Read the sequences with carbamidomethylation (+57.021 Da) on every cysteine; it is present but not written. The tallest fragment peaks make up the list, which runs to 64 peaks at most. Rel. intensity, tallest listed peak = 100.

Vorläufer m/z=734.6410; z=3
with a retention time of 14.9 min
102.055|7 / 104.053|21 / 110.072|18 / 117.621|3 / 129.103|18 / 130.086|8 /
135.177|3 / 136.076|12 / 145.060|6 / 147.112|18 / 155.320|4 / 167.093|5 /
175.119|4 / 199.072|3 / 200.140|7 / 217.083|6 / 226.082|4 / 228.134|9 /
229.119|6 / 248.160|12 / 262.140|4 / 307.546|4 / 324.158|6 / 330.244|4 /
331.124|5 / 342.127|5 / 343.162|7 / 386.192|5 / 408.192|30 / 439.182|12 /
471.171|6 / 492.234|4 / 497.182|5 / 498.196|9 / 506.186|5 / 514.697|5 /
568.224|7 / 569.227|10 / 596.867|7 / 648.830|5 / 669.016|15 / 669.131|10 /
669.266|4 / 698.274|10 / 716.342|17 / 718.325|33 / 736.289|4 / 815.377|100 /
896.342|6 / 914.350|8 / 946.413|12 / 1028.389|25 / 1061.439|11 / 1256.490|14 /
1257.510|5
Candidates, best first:
1. GSSEHAESENLDMPPEDETK (99%)
Formula: C88H136N24O40S | Calculated mass: 2200.9066 Da | Mass error: -2.5 ppm | Cleavages seen: 13 of 19 | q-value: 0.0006 | From protein: Interleukin enhancer-binding factor 3 (PAL_GLEAN10002415, L5L332) | Species: Pteropus alecto | Observed mass: 2200.901 Da | Stretches of unproven order: G1-S2, S3-H5, S8-E9, P15-E16, D17-E18
Peak assignments: immonium E (102.055) | immonium M (104.053) | immonium H (110.072) | y1-H2O (129.103) | y1-NH3 (130.086) | b2 (145.060) | y1 (147.112) | int SE-H2O (199.072) | int NL-CO (200.140) | int SE (217.083) | int NL (228.134) | int LD (229.119) | y2 (248.160) | int SEN (331.124) | int PED (342.127) | int NLD (343.162) | y7++ (408.192) | int PPED (439.182) | int PEDE (471.171) | y4 (492.234) | b5 (498.196) | b10-NH3++ (506.186) | b10++ (514.697) | int PPEDE (568.224) | b6 (569.227) | int PPEDET (669.266) | b7 (698.274) | y6 (718.325) | y7 (815.377) | b9-H2O (896.342) | b9 (914.350) | y8 (946.413) | b10 (1028.389) | y9 (1061.439) | b12 (1256.490)

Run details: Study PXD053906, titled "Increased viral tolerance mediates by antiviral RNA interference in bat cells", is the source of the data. Sample species: Pteropus alecto. The study asks whether bat cells use antiviral RNA interference and how Dicer and pattern-recognition receptors such as RIG-I engage viral double-stranded RNA. Bat kidney cells (PaKi) were infected with Sindbis virus, and dsRNA-bound proteins were pulled down with the J2 anti-dsRNA antibody or control IgG, in triplicate, for proteomic comparison. Protease: trypsin. Instrument: Q Exactive HF (fragmentation by HCD).